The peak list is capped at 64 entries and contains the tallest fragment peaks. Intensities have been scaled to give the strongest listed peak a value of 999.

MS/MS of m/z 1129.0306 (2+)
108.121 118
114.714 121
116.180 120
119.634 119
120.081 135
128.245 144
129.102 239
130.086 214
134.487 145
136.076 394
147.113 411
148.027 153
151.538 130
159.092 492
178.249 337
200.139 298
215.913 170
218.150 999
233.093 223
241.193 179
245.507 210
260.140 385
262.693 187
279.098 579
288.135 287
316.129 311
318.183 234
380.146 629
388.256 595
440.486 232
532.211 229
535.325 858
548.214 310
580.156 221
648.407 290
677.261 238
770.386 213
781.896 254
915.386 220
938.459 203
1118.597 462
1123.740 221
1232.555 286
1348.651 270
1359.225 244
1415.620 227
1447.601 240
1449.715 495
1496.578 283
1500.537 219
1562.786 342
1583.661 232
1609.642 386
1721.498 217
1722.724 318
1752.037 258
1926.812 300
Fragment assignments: 147.113 = y1 +K; 218.150 = y2 +A; 388.256 = y4 +GI; 535.325 = y5 +F; 648.407 = y6 +I; 1118.597 = y10; 1348.651 = y12 +DD; 1449.715 = y13 +T; 1562.786 = y14 +L; 781.896 = y14^2; 279.098 = b2 +YD; 380.146 = b3 +T; 1496.578 = b12; 1609.642 = b13 +L; 1722.724 = b14 +I; 1926.812 = b16 +FG; 129.102 = y1-18; 130.086 = y1-17; 200.139 = y2-18; 548.214 = b4-18; 677.261 = b5-18; 260.140 = int TW-28; 288.135 = int TW; 316.129 = int WE; 318.183 = int IFG; 120.081 = immonium F; 136.076 = immonium Y; 159.092 = immonium W
Proposed peptide: YDTWELTDDH(ox)GM(ox)LIFGIAK
Confidence: likely, 70%
Observed mass: 2256.047 Da

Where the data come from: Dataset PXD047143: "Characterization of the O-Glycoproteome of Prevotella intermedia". The sample analysed here came from Prevotella intermedia ATCC 25611 = DSM 20706. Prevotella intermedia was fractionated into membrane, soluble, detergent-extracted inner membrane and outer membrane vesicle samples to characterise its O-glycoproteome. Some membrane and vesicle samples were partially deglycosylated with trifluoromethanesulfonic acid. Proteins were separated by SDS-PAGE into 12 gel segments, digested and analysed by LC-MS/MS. Experimental condition: strain: ATCC 25611. Proteins were cut into peptides with trypsin. The measurements were made on Orbitrap Fusion Lumos.